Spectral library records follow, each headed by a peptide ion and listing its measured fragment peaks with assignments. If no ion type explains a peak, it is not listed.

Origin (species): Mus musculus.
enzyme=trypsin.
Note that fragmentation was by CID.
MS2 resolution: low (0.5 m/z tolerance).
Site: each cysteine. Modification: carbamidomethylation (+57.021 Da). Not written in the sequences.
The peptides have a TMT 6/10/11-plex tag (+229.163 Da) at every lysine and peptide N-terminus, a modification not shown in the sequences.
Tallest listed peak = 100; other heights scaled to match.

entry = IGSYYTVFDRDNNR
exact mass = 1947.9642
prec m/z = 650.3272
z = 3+
peak_mz	I(rel)	annotation
337.8	46.8	y5++
403.3	37.0	y3+
404.2	10.3	y3+ isotope
488.4	10.5	y11+++
518.3	10.4	y4+
622.4	9.1	a4+
632.5	14.5	b4-H2O+
772.4	8.8	y6-NH3+
774.2	100.0	b11++
813.5	14.0	b5+
831.2	13.0	b12++
887.8	16.0	b13++
914.5	11.3	b6+
919.5	17.5	y7-NH3+
1275.8	16.4	b9+
1276.8	9.9	b9+ isotope
//
Confidence in the match: very high